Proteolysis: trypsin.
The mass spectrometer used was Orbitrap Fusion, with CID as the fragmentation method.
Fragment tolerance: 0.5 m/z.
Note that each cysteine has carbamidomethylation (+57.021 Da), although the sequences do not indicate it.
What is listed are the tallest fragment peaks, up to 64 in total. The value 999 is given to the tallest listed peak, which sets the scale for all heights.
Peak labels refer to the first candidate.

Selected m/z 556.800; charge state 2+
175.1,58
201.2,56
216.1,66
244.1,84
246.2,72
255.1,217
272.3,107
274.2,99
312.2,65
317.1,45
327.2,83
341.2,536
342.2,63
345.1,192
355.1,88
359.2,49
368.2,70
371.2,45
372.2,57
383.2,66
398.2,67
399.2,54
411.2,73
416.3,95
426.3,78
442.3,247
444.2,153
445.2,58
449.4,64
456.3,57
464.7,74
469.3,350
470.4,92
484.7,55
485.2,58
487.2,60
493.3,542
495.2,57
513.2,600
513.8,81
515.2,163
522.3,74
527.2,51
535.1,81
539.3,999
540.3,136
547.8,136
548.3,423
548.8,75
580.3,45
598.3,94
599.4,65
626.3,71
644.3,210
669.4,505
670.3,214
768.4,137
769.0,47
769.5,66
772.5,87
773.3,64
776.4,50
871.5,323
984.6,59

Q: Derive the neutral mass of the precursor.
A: Neutral mass: 1111.585 Da; formula: (m/z − 1.00728) × 2.

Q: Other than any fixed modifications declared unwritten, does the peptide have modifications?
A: No.

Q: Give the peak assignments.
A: 244.1 (y2), 341.2 (y3), 469.3 (y4), 598.3 (y5), 669.4 (y6), 768.4 (y7), 449.4 (y8(2+)), 513.2 (y10(2+)), 216.1 (b3), 345.1 (b4), 444.2 (b5), 515.2 (b6), 644.3 (b7), 772.5 (b8), 580.3 (y5-18), 327.2 (b4-18), 426.3 (b5-18), 626.3 (b7-18), 317.1 (a4), 547.8 (precursor-18(2+)), 445.2 (b5 13C), 470.4 (y4 13C), 670.3 (y6 13C)

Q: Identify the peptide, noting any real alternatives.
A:
- SGAEVAEKPPK, 0.99

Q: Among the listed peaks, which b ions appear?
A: b3, b4, b5, b6, b7 and b8.

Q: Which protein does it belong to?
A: NAD(P)(+)--arginine ADP-ribosyltransferase (AB1Y20_016448, A0AB34IFX3), residues 7 to 17.

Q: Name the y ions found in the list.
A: y2, y3, y4, y5, y6, y7, y8 and y10.